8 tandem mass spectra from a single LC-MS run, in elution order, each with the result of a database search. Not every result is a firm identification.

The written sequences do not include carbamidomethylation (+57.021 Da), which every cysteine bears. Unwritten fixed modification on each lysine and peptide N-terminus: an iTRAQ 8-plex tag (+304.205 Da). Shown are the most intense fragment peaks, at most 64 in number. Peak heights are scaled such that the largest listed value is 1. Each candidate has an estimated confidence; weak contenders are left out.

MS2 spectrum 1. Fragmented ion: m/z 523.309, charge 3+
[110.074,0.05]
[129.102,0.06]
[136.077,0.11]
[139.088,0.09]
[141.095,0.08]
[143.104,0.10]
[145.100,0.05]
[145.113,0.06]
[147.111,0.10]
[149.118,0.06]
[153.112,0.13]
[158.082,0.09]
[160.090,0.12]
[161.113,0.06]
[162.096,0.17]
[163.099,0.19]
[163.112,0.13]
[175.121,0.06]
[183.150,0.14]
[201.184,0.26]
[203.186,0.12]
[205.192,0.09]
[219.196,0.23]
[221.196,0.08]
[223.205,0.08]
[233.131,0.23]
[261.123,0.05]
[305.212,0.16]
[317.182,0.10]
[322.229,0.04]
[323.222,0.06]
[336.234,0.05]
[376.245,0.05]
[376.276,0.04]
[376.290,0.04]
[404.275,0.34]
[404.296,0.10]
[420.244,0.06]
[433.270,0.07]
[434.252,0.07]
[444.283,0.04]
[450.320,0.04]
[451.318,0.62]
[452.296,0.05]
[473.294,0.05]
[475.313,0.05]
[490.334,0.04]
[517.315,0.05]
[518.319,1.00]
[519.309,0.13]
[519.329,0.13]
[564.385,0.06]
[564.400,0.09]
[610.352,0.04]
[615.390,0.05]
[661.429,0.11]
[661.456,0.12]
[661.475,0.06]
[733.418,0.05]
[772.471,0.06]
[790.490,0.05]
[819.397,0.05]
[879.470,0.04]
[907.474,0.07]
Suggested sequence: VNPYEPIK 99%
Calculated monoisotopic mass: 1566.9231 Da
Bonds covered: 6 of 7
Protein match: Ubiquitin-like domain-containing protein (OASL, A0ABI7YZC6)
Taxon: Felis catus
Measured neutral mass: 1566.905 Da
Fragment ions:
518.319  b(2)
451.318  y(1)
404.275  b(1)
305.212  whole tag
661.456  y(3)
136.077  imm. Y
564.400  y(2)
907.474  b(5)
772.471  y(4)-H2O
517.315  precursor-H2O 3+
790.490  y(4)
376.290  a(1)
490.334  a(2)

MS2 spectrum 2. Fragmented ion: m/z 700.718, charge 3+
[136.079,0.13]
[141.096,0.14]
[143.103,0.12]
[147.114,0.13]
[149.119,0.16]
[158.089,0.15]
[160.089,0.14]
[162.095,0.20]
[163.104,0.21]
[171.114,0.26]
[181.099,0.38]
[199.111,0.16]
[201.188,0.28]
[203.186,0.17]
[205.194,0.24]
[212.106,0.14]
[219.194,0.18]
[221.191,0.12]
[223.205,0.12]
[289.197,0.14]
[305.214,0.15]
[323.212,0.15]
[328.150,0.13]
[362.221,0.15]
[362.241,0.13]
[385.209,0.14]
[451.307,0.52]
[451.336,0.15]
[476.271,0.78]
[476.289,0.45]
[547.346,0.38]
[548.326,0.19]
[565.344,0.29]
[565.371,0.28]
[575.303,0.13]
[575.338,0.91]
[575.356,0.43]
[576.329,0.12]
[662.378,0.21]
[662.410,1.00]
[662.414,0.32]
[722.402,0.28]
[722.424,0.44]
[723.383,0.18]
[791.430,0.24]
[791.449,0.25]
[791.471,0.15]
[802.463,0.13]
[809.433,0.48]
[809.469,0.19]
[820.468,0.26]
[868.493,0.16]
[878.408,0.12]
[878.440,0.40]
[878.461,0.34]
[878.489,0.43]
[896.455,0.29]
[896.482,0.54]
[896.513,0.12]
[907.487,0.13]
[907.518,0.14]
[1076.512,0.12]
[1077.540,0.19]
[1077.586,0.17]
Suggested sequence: GNVFSSPTVSGTPNK 99%
Calculated monoisotopic mass: 2099.1472 Da
Bonds covered: 10 of 14
Protein match: Caldesmon 1 (CALD1, A0ABI7WYJ1)
Taxon: Felis catus
Measured neutral mass: 2099.132 Da
Fragment ions:
575.338  b(3)
476.271  b(2)
896.482  b(6)
809.433  b(5)
722.424  b(4)
547.346  a(3)
878.461  b(6)-H2O
662.414  y(3)
565.371  y(2)
820.468  y(5)
791.430  b(5)-H2O
1077.540  b(8)-NH3
548.326  y(2)-NH3
305.214  whole tag
385.209  int SPTV
907.518  y(6)
802.463  y(5)-H2O
362.241  b(1)

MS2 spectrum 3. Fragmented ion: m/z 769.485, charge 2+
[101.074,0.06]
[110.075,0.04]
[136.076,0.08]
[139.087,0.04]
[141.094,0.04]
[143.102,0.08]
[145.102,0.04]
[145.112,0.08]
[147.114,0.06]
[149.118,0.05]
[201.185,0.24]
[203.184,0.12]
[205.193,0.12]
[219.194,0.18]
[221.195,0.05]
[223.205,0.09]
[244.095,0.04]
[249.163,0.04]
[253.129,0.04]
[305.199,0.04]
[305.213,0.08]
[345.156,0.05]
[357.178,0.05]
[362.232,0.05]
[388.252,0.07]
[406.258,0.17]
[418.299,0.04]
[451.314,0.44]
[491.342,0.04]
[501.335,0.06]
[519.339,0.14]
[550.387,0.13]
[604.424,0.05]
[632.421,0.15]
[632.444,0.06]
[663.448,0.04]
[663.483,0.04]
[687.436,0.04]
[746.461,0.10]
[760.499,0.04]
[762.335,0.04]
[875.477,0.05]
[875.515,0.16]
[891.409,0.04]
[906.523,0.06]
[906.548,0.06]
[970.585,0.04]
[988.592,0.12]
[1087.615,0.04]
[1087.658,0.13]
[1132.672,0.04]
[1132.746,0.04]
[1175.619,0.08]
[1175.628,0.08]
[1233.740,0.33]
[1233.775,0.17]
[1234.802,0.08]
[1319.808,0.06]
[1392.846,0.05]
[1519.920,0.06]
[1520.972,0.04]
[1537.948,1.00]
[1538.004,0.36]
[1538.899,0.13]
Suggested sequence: LITQDLVK 85% or LTIQDLVK 10%
Two adjacent residues could be the other way round.
Calculated monoisotopic mass: 1536.9701 Da
Bonds covered: 6 of 7
Protein match: MAGE domain-containing protein (MAGEB3, A0ABI7Y8R4)
Taxon: Felis catus
Measured neutral mass: 1536.955 Da
Fragment ions for the leading candidate:
451.314  y(1)
875.515  b(5)
632.421  b(3)
1087.658  b(7)
550.387  y(2)
988.592  b(6)
305.213  whole tag
906.548  y(5)
604.424  a(3)
357.178  int QDL
663.483  y(3)
970.585  b(6)-H2O
418.299  b(1)
760.499  b(4)

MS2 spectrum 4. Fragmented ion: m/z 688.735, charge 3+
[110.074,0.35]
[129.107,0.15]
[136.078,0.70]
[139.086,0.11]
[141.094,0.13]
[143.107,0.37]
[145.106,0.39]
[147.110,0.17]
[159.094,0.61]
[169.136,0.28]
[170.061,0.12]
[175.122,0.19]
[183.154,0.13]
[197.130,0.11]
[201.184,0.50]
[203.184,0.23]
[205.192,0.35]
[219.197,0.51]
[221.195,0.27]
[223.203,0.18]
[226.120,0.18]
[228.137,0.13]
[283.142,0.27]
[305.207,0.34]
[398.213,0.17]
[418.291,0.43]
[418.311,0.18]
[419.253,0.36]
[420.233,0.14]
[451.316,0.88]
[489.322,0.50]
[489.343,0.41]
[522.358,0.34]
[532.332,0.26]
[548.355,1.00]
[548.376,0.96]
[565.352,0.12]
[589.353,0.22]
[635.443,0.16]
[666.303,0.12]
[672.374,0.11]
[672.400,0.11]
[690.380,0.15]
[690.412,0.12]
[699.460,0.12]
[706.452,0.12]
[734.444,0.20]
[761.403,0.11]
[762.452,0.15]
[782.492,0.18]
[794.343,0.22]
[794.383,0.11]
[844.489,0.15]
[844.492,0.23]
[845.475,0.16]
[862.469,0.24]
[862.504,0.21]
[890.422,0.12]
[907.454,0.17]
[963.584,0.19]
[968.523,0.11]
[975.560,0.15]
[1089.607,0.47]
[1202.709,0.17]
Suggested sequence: NLGTATLNIQWPK 99%
Calculated monoisotopic mass: 2063.1989 Da
Bonds covered: 11 of 12
Protein match: Integrin subunit alpha 6 (ITGA6, A0ABI7ZUC6)
Taxon: Felis catus
Measured neutral mass: 2063.183 Da
Fragment ions:
548.376  y(2)
451.316  y(1)
159.094  imm. W
1089.607  b(8)
419.253  b(1)
532.332  b(2)
844.492  y(4)-H2O
589.353  b(3)
862.504  b(6)
734.444  y(3)
1202.709  b(9)
845.475  b(6)-NH3
844.489  b(6)-H2O
975.560  b(7)
690.412  b(4)
672.400  b(4)-H2O

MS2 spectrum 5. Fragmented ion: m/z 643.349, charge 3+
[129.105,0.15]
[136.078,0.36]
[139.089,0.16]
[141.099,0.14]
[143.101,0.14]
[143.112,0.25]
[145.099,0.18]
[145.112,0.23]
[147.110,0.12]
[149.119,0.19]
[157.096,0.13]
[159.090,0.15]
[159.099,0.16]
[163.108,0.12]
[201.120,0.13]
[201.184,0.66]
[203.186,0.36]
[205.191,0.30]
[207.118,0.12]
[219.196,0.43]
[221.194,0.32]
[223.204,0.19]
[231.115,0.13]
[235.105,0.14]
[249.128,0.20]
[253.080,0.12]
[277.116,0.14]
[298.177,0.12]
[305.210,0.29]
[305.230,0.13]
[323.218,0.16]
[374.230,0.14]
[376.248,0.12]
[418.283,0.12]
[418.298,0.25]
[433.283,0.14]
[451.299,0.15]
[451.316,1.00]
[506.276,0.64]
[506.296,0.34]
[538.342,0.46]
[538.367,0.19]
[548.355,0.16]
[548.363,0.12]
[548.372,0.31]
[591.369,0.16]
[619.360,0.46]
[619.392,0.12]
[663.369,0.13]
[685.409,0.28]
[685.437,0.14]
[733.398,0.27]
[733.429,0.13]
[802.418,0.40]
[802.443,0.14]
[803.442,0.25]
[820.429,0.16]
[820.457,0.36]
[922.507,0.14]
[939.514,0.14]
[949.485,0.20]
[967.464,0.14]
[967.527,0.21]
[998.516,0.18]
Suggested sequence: SNINSFFEFSK 99%
Calculated monoisotopic mass: 1927.0301 Da
Bonds covered: 8 of 10
Protein match: Spectrin repeat containing nuclear envelope protein 2 (SYNE2, A0ABI7ZTI8)
Taxon: Felis catus
Measured neutral mass: 1927.025 Da
Fragment ions:
451.316  y(1)
619.360  b(3)
538.342  y(2)
820.457  b(5)
506.296  b(2)
685.409  y(3)
967.527  b(6)
949.485  b(6)-H2O
591.369  a(3)
802.443  b(5)-H2O
733.429  b(4)

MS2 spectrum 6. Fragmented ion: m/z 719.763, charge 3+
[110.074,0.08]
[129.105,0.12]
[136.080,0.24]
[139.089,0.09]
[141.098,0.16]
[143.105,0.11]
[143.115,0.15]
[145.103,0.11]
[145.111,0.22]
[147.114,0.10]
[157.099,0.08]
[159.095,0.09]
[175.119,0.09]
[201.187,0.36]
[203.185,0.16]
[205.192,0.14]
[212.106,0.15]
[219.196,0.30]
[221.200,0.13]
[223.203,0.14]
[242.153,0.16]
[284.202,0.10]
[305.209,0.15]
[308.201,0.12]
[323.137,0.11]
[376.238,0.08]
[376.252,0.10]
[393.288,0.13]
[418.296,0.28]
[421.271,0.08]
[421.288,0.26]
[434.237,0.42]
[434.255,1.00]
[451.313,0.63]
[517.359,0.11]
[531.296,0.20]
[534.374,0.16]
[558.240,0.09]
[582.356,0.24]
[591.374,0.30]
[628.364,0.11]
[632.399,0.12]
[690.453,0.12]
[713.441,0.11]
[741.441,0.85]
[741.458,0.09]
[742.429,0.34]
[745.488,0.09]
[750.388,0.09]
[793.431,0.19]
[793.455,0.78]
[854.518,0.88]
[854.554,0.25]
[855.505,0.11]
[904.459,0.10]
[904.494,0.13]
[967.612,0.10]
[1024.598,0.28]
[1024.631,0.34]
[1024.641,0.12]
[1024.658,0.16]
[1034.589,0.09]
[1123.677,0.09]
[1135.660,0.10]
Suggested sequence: EPPLLLGVLQPNMK 99%
Calculated monoisotopic mass: 2156.2853 Da
Bonds covered: 10 of 13
Protein match: Adipocyte plasma membrane-associated protein (APMAP, A0ABI7VY13)
Taxon: Felis catus
Measured neutral mass: 2156.267 Da
Fragment ions:
434.255  b(1)
854.518  b(5)
741.441  b(4)
793.455  y(4)
451.313  y(1)
1024.631  b(7)
582.356  y(2)
305.209  whole tag
904.494  y(5)-NH3
628.364  b(3)
967.612  b(6)
1034.589  y(6)

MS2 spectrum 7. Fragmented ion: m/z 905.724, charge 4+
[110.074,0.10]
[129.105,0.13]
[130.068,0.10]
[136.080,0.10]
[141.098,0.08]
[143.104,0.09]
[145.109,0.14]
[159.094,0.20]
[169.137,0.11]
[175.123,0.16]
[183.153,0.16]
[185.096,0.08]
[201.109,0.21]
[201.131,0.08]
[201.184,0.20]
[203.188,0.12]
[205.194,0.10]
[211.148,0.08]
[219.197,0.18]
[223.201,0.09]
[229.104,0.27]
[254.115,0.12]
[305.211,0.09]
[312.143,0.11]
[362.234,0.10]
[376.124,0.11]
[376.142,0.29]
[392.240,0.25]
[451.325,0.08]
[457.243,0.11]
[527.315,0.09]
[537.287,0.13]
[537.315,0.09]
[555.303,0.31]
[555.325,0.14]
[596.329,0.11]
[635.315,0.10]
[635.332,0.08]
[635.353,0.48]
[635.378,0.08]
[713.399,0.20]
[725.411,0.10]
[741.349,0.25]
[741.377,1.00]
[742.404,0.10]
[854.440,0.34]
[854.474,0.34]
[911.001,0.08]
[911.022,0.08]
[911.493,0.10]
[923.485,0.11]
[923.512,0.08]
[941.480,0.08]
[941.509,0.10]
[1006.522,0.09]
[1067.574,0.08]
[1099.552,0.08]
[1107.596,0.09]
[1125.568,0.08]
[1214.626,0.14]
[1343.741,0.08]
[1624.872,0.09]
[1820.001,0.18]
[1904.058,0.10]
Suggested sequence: SYWLSTTAPLPM(ox)MPVAEDEIKPYISR 45% or SYWLSTTAPLPMM(ox)PVAEDEIKPYISR 45%
Same sequence; the site is what is uncertain.
Protein match: Collagen IV NC1 domain-containing protein (COL4A2, A0ABI7WGK8)
Taxon: Felis catus
Measured neutral mass: 3618.867 Da
Fragment ions for the leading candidate:
741.377  b(3)
635.353  y(5)
854.474  b(4)
555.303  b(2)
392.240  b(1)
159.094  imm. W
713.399  a(3)
1214.626  b(8)
537.287  b(2)-H2O
923.485  b(5)-H2O
941.509  b(5)
1624.872  y(11)
305.211  whole tag
527.315  a(2)
1125.568  b(7)-H2O
911.001  y(13) 2+

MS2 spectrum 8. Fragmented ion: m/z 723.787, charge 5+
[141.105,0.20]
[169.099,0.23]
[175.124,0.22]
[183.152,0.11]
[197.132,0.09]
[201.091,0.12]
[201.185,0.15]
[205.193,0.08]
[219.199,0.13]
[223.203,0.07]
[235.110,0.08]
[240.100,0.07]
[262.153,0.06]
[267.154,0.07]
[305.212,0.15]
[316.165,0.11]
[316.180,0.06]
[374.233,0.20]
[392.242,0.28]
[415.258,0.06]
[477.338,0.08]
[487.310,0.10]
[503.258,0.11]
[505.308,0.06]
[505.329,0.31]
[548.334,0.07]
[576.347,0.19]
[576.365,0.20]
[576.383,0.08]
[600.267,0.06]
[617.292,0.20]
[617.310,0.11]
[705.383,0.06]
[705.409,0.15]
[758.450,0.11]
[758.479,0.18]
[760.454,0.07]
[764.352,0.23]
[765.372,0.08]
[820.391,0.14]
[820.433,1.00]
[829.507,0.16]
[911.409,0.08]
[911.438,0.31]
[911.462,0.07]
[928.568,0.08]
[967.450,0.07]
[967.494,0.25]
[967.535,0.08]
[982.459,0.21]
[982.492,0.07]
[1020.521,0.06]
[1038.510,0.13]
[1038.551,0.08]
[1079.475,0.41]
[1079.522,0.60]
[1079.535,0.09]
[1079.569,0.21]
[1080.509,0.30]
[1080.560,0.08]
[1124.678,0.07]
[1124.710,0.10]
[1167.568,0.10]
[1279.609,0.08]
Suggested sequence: SLAEDFAEQPIKDAVITVPAFFNQAER 99%
Calculated monoisotopic mass: 3613.9242 Da
Bonds covered: 13 of 26
Protein match: Hypoxia up-regulated protein 1 (HYOU1, A0ABI7ZPE1)
Taxon: Felis catus
Measured neutral mass: 3613.899 Da
Fragment ions:
820.433  b(5)
1079.522  y(9)
505.329  b(2)
911.438  y(7)
392.242  b(1)
967.494  b(6)
982.459  y(8)
576.365  b(3)
617.292  y(5)
829.507  int PIKDA
705.409  b(4)
305.212  whole tag
503.258  y(4)
316.165  int PAF
1167.568  b(8)
487.310  b(2)-H2O
477.338  a(2)
1038.551  b(7)
548.334  int KD
600.267  y(5)-NH3
1020.521  b(7)-H2O

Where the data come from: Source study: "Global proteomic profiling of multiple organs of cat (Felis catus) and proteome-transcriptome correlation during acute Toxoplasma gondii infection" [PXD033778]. The sample derives from Felis catus. Sample conditions: time: 7 days post-infection. The proteins had been digested by trypsin. Instrument: TripleTOF 5600.